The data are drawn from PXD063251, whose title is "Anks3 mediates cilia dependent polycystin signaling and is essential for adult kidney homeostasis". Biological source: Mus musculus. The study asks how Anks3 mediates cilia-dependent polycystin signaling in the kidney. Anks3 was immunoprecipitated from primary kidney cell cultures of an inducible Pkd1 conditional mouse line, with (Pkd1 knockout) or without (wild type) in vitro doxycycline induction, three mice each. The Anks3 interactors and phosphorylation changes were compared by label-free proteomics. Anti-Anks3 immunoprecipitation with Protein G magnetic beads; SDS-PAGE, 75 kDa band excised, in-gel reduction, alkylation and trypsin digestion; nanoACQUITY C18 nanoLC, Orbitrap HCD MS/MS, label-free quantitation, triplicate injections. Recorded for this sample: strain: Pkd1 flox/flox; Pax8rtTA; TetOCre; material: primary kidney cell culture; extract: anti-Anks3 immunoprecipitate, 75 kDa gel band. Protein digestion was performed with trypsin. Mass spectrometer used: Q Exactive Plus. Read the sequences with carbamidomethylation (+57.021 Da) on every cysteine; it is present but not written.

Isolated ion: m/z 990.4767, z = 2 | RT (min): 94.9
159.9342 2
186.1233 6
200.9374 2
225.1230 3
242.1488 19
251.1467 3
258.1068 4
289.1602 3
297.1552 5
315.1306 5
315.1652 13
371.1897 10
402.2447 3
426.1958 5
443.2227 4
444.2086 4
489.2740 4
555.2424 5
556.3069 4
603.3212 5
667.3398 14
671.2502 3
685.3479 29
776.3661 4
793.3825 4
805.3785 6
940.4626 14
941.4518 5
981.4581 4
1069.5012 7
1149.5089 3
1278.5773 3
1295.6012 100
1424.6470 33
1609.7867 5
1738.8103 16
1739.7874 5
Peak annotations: 289.1602 [y3] | 402.2447 [y4] | 489.2740 [y5] | 603.3212 [y6] | 793.3825 [y7] | 940.4626 [y8] | 1069.5012 [y9] | 1295.6012 [y11] | 1424.6470 [y12] | 1609.7867 [y14] | 805.3785 [y14^2] | 1738.8103 [y15] | 242.1488 [b2] | 371.1897 [b3] | 556.3069 [b5] | 685.3479 [b6] | 776.3661 [y7-17] | 1278.5773 [y11-17] | 225.1230 [b2-17] | 667.3398 [b6-18] | 981.4581 [p-18^2] | 186.1233 [GK internal] | 258.1068 [QE internal] | 297.1552 [EGK-18 internal] | 315.1306 [QEG internal] | 315.1652 [EGK internal] | 443.2227 [QEGK internal] | 444.2086 [EGKE internal]
Proposed sequence: IQEGKEPEEFW[Trp->Kynurenin]NSLGGR (90%)
PTMs: oxidation to kynurenine on W11
Chemical formula: C86H130N24O30
Calculated monoisotopic mass: 1978.9385 Da
Matched intensity: 91%
Source protein: Scinderin (Scin, Q60604)
Position in protein: 580-596
Organism: Mus musculus
Measured neutral mass: 1978.939 Da
Residues whose order the peaks leave open: I1-Q2, G4-K5, P7-E8, G15-R17